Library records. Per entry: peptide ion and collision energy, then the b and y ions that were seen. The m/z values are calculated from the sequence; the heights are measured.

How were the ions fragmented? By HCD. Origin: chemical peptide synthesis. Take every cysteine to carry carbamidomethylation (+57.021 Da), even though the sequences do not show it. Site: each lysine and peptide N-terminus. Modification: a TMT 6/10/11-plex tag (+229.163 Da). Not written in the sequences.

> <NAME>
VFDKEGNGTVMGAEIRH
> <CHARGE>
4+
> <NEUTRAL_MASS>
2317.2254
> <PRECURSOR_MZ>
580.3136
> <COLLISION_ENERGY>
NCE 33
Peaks
156.077	100 y1
312.178	3 y2
313.174	4 y5++
329.239	14 b1
341.685	6 y6++
407.205	5 y7++
425.262	25 y3
474.800	27 b4++
476.307	7 b2
539.321	23 b5++
554.305	14 y4
567.832	23 b6++
591.334	20 b3
624.853	22 b7++
625.342	37 y5
653.364	33 b8++
682.363	89 y6
703.888	40 b9++
753.422	11 b10++
813.404	28 y7
847.453	4 b12++
912.472	7 y8

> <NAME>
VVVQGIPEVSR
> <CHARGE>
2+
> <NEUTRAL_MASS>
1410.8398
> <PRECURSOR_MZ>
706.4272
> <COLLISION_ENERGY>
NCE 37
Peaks
175.119	38 y1
262.151	8 y2
329.239	100 b1
361.219	34 y3
428.307	73 b2
490.262	2 y4
527.375	43 b3
587.315	44 y5
655.434	28 b4
700.399	7 y6
712.456	76 b5
757.420	37 y7
825.540	68 b6
885.479	37 y8
984.547	58 y9
1051.635	14 b8
1083.616	88 y10
1150.703	3 b9

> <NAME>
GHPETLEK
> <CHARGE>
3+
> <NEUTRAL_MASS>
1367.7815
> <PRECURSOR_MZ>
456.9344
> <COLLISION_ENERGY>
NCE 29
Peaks
212.629	2 b2++
261.155	2 b3++
287.192	7 b1
309.705	2 y3++
325.677	44 b4++
376.200	31 b5++
376.276	23 y1
424.251	100 b2
473.276	23 y6++
505.318	50 y2
618.402	28 y3
650.346	4 b4
719.450	58 y4
848.493	9 y5

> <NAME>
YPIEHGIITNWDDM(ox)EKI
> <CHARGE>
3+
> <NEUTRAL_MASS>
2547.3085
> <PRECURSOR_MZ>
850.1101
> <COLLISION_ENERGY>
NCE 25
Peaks
393.234	10 b1
435.240	15 b5++
463.750	89 b6++
489.360	12 y2
520.292	100 b7++
576.834	90 b8++
591.289	5 y7++
603.370	3 b3
627.358	26 b9++
648.311	7 y8++
684.380	58 b10++
698.834	7 y9++
732.413	11 b4
765.438	11 y4
777.419	37 b11++
834.933	29 b12++
840.429	7 y12++
869.472	11 b5
880.465	20 y5
892.446	16 b13++
908.959	5 y13++
965.964	6 b14++
995.492	36 y6
1030.485	7 b15++
1039.577	7 b7
1078.548	4 y16++
1152.661	6 b8
1181.571	18 y7
1295.614	10 y8
1396.662	14 y9
1509.746	6 y10

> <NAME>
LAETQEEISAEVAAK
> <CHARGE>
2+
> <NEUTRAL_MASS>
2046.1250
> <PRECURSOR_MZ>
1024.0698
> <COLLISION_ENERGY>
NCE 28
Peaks
343.254	50 b1
376.276	50 y1
447.313	50 y2
518.350	50 y3
543.334	50 b3
904.530	100 y7
1030.525	50 b7
1143.609	50 b8

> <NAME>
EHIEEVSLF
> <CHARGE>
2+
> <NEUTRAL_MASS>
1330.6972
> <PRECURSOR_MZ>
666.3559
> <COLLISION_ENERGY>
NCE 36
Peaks
166.086	6 y1
279.170	5 y2
359.213	8 b1
369.703	60 b4++
434.224	100 b5++
483.758	9 b6++
496.272	67 b2
527.274	6 b7++
609.356	23 b3
738.398	21 b4
867.441	24 b5
966.509	5 b6
1053.541	3 b7

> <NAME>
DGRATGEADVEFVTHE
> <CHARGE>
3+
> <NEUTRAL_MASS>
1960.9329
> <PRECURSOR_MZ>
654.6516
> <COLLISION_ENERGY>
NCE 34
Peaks
148.060	3 y1
279.664	3 b3++
285.119	49 y2
345.197	12 b1
386.167	17 y3
458.738	7 b7++
485.235	2 y4
494.256	2 b8++
551.770	66 b9++
601.304	21 b10++
632.304	2 y5
665.825	100 b11++
739.360	49 b12++
788.894	13 b13++
839.418	6 b14++
860.415	1 y7
1102.533	3 b9
1330.644	5 b11
1477.712	2 b12

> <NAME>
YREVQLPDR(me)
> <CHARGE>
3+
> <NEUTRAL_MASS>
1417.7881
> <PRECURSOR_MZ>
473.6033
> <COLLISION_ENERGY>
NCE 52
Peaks
189.135	100 y1
275.171	12 b2++
304.162	8 y2
339.692	9 b3++
389.226	4 b4++
393.234	20 b1
401.214	18 y3
453.256	3 b5++
514.298	4 y4
642.357	2 y5
678.377	1 b3
741.425	1 y6
777.446	2 b4